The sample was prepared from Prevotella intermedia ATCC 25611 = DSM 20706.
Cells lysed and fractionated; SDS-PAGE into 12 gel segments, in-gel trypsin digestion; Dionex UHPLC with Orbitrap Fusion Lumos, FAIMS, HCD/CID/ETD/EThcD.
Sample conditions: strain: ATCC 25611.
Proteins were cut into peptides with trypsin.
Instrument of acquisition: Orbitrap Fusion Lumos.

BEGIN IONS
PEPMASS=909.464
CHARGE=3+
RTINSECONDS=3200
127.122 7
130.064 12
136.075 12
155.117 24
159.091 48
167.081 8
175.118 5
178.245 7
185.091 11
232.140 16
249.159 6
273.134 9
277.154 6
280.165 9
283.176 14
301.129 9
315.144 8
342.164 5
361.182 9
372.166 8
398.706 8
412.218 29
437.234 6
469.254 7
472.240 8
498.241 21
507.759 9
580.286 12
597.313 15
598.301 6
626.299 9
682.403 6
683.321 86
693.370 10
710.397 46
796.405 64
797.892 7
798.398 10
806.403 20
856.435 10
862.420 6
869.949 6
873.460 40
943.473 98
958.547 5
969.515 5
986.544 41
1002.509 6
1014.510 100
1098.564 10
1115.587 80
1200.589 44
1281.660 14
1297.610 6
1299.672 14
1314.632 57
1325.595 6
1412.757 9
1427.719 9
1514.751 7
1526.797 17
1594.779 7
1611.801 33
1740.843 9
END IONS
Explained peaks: {"127.12": "a1", "136.08": "Imm-Y", "155.12": "b1", "159.09": "Imm-W", "167.08": "int PS-H2O", "175.12": "y1", "185.09": "int PS", "232.14": "y2", "249.16": "int IY-CO", "273.13": "int NW-CO", "277.15": "int IY", "283.18": "b2", "301.13": "int NW", "315.14": "int QW", "342.16": "y6²⁺", "361.18": "y3", "372.17": "int NWA", "398.71": "y7²⁺", "412.22": "int PSIN", "437.23": "b6²⁺", "469.25": "b3", "472.24": "y8²⁺", "498.24": "y4", "507.76": "y9²⁺", "580.29": "b4-NH3", "597.31": "b4", "598.30": "int PSINW", "626.30": "y5", "682.40": "a5", "683.32": "y6", "693.37": "b5-NH3", "710.40": "b5", "796.41": "y7", "797.89": "y14-NH3²⁺", "798.40": "y14-NH3²⁺ isotope", "806.40": "y14²⁺", "856.44": "b6-NH3", "862.42": "y15-NH3²⁺", "873.46": "b6", "943.47": "y8", "958.55": "a7", "969.52": "b7-NH3", "986.54": "b7", "1014.51": "y9", "1098.56": "b8-NH3", "1115.59": "b8", "1200.59": "y10", "1281.66": "b10-H2O", "1297.61": "y11-NH3", "1299.67": "b10", "1314.63": "y11", "1412.76": "b11", "1427.72": "y12", "1514.75": "y13", "1526.80": "b12", "1594.78": "y14-NH3", "1611.80": "y14", "1740.84": "y15"}
Match: [Delta:H(2)C(2)]-KQWQIYIEPSINWAFLGQHEGR - very likely, 90%
Theoretical neutral mass: 2725.3765 Da
Bonds covered: 21 of 21
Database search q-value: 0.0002
Measured neutral mass: 2725.370 Da
Stretches of unproven order: none